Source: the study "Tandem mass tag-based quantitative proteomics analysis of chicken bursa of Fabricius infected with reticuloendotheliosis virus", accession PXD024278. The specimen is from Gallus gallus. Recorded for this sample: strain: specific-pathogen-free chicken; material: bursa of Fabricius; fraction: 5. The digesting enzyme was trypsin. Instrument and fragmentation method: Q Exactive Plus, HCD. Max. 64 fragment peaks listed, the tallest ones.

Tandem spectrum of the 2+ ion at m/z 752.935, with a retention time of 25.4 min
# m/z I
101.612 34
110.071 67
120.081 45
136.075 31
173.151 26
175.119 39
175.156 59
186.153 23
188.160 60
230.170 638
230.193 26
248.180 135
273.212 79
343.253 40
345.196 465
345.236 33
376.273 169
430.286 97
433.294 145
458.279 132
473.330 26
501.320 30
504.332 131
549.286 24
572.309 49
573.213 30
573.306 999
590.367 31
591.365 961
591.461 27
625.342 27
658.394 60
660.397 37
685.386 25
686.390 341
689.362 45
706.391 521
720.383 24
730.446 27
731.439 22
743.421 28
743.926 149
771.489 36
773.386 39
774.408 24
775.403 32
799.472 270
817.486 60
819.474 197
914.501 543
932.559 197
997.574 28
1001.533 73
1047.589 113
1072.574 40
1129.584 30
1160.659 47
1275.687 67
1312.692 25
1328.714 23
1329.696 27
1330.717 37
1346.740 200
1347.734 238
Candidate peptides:
1. [TMT6plex]-DLDLLDQSK[TMT6plex] (65%)
2. [TMT6plex]-DLLDLDSQK[TMT6plex] (5%)
3. [TMT6plex]-DLLDLDQSK[TMT6plex] (5%)
The peaks leave doubt about the order of one residue pair.
Matched peaks (first sequence): tag ion (230.170) | b1 (345.196) | y1 (376.273) | a2 (430.286) | b2 (458.279) | b3 (573.306) | y3 (591.365) | a4 (658.394) | b4 (686.390) | y4-NH3 (689.362) | y4 (706.391) | prec-H2O 2+ (743.926) | b5 (799.472) | y5 (819.474) | b6 (914.501) | y6 (932.559) | y7 (1047.589) | b8 (1129.584) | y8 (1160.659)